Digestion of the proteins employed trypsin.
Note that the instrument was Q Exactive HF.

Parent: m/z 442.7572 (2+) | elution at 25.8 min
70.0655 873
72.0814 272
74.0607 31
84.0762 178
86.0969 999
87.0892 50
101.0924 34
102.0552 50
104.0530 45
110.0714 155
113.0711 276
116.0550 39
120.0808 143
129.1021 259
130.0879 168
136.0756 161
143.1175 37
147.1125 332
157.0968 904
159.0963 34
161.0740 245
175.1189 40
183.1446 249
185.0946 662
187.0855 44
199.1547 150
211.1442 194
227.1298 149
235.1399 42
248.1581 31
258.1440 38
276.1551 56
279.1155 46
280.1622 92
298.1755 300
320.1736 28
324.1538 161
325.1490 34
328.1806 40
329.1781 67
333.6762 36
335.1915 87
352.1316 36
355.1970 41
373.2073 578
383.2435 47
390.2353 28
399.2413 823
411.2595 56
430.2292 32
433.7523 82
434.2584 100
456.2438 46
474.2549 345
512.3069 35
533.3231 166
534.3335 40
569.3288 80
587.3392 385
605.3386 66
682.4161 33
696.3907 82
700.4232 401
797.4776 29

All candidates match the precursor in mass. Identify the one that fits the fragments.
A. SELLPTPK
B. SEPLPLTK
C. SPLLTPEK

SPLLTPEK, listed as C. Number of matched b and y ions: 3 for A, 4 for B and 12 for C.

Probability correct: 99%
Fragment ions:
imm P 70.07
imm T 74.06
imm L/I 86.10
imm E 102.06
y1-H2O+ 129.10
y1-NH3+ 130.09
y1+ 147.11
a2+ 157.10
b2+ 185.09
int. PL 211.14
y2-H2O+ 258.14
y2+ 276.16
b3-H2O+ 280.16
b3+ 298.18
y3-H2O+ 355.20
y3+ 373.21
y7-H2O++ 390.24
y7++ 399.24
b4+ 411.26
precursor-H2O++ 433.75
y4-H2O+ 456.24
y4+ 474.25
b5+ 512.31
y5-H2O+ 569.33
y5+ 587.34
y6-H2O+ 682.42
y6+ 700.42
y7+ 797.48